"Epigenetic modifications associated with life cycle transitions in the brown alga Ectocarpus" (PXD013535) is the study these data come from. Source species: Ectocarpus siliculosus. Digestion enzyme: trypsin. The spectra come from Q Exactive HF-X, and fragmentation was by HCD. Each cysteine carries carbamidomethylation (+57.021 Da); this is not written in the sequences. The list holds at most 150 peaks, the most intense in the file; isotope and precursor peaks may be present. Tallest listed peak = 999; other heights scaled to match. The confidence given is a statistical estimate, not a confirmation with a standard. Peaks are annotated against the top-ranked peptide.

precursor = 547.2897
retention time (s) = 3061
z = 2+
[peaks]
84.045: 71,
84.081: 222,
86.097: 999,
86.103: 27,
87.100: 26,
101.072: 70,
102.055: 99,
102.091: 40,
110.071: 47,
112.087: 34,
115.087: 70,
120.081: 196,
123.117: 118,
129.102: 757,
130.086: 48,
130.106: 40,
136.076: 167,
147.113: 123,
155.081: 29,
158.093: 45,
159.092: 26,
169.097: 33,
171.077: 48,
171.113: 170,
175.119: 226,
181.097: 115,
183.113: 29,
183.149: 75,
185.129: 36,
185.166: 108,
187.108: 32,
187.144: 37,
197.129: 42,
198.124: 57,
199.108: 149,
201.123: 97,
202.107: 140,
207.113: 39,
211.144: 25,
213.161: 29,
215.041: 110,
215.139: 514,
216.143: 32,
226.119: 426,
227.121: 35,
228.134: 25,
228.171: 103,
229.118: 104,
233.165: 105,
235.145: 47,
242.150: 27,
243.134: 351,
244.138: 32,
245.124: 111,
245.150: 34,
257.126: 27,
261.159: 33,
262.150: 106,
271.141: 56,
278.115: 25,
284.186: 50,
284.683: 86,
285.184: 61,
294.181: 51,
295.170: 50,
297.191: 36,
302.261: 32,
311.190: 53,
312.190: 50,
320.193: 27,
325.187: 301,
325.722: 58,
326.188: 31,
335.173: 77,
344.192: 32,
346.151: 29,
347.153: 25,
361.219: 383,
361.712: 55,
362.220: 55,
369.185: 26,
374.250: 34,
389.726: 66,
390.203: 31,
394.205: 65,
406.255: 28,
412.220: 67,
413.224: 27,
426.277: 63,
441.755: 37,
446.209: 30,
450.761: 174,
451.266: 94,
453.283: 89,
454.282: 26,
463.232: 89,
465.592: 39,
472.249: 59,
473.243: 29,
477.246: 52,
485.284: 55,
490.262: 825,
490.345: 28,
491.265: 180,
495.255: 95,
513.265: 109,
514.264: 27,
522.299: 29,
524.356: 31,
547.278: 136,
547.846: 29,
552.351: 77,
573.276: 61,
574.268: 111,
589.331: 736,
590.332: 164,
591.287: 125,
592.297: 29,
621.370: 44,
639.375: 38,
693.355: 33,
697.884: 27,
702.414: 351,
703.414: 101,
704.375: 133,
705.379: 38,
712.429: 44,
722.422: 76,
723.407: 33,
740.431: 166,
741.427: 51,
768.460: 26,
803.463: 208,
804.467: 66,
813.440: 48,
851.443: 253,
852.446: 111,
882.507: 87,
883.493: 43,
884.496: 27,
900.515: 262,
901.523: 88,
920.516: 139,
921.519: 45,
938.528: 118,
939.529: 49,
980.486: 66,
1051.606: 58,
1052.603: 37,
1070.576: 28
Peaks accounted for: y1 = 147.113, y3 = 335.173, y4 = 463.232, y5 = 591.287, y6 = 704.375, y7 = 851.443, y8 = 980.486, b2 = 243.134, b3 = 390.203, y1-H2O = 129.102, y1-NH3 = 130.086, y4-NH3 = 446.209, y5-NH3 = 574.268, a2 = 215.139, immonium E-H2O = 84.045, immonium K-NH3 = 84.081, immonium L/I = 86.097, immonium Q = 101.072, immonium E = 102.055, immonium F = 120.081, immonium L/I isotope = 87.100, y1-H2O isotope = 130.106, a2 isotope = 216.143, b2 isotope = 244.138, y6 isotope = 705.379, y7 isotope = 852.446
Top candidate: LEFIQQGMK
Confidence: 99%
Alternative assignments: none
Chemical formula: C49H80N12O14S
Monoisotopic mass: 1092.5638 Da
Taxon: Ectocarpus siliculosus
Order not fixed by the main ion series: G7-M8
Another precursor seems to contribute: KVPQVSTPTLVEVSR/3 at m/z 547.32, with y1 = 175.119, b2 = 228.171, y2 = 262.150, y3 = 361.219, b4 = 453.283, y4 = 490.262, b5 = 552.351, y5 = 589.331, y6 = 702.414, b7 = 740.431, y7 = 803.463, y8 = 900.515, b9 = 938.528, b10 = 1051.606